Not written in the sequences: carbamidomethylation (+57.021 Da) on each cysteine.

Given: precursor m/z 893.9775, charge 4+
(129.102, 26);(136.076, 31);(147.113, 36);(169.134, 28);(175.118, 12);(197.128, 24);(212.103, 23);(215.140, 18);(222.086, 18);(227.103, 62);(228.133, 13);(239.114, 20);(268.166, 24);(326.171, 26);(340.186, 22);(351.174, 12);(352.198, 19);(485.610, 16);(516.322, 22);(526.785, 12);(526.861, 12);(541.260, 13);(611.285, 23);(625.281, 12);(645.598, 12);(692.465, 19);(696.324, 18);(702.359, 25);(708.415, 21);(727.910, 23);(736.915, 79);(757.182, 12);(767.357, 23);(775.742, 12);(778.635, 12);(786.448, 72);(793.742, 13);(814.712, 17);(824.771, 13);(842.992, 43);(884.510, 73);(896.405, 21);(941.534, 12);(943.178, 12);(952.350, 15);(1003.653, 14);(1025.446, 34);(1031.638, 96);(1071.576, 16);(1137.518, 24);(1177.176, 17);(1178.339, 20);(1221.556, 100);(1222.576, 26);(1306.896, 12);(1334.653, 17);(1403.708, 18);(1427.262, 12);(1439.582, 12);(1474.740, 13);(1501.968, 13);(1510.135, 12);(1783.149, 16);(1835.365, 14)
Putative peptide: THLLSRLPIPESQVITINPELPVEEAAEDYAK - 0.90
PTMs: none
Theoretical neutral mass: 3571.8774 Da
Precursor error: +1.0 ppm
Bond coverage: 15 of 31
Neutral mass: 3571.881 Da
Order not shown by the fragments: T1-H2, L4-R6, L7-I9, P10-Q13, T16-E20, P22-V23, E28-A31
Fragment matches:
1221.556 → y11
1031.638 → b9
736.915 → b13^2
884.510 → b16-H2O^2
786.448 → b14^2
227.103 → int PE
842.992 → b15^2
147.113 → y1
1025.446 → y9
136.076 → imm Y
169.134 → int PV-CO
129.102 → y1-H2O
326.171 → int PVE
197.128 → int PV
727.910 → b13-H2O^2
212.103 → int NP
611.285 → y11^2
767.357 → y7
516.322 → b9^2
340.186 → int IPE
708.415 → b6
896.405 → y8
239.114 → b2
352.198 → b3
696.324 → y6
215.140 → int IT
1334.653 → y12
541.260 → int PESQV
228.133 → int QV
625.281 → y5

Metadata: Sample: Homo sapiens. Conditions of this sample: clinical group: histologically normal; time: fetal; material: ovary; extract: basic reversed-phase peptide fractionation; method: basic reversed-phase fractionation, LTQ Orbitrap Elite; fraction: 15. enzyme=trypsin. Peptides were fragmented with HCD.